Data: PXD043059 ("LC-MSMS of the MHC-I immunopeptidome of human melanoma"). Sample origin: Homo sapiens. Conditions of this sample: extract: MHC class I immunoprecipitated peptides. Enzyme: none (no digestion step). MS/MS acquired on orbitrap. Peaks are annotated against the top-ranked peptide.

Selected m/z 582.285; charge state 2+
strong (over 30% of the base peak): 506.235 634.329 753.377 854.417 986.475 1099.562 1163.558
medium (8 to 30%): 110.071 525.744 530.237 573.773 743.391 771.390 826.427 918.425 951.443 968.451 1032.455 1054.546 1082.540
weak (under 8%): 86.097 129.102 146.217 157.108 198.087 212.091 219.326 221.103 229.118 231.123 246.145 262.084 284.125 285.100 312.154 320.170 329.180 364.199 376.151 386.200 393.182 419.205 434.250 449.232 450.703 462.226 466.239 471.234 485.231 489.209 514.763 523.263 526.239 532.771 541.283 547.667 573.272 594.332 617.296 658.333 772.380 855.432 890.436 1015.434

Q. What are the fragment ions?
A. 86.10 (imm L/I) | 110.07 (imm H) | 229.12 (y(2)-NH3) | 246.15 (y(2)) | 320.17 (b(2)) | 329.18 (y(3)-CH4SO) | 376.15 (y(3)-NH3) | 386.20 (b(6)++) | 393.18 (y(3)) | 466.24 (y(4)-CH4SO) | 489.21 (b(4)-NH3) | 506.24 (b(4)) | 530.24 (y(4)) | 573.27 (parent-H2O++) | 573.77 (parent-NH3++) | 594.33 (y(5)-CH4SO) | 617.30 (b(5)-NH3) | 634.33 (b(5)) | 658.33 (y(5)) | 743.39 (a(6)) | 753.38 (b(6)-H2O) | 771.39 (b(6)) | 918.43 (b(7)) | 1015.43 (b(8)-NH3) | 1032.46 (b(8)) | 1163.56 (parent)

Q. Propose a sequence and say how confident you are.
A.
1. RYADKHM(+15.99)NI	99%

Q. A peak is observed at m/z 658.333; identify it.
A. The peak at m/z 658.333 belongs to y(5), i.e. the last 5 residues (KHMNI), charge 1+.

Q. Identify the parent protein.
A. Calpain-3 (CAPN3, P20807), residues 769 to 777.

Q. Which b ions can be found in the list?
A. b2, b4, b5, b6, b7 and b8.

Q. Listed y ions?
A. y2, y3, y4 and y5.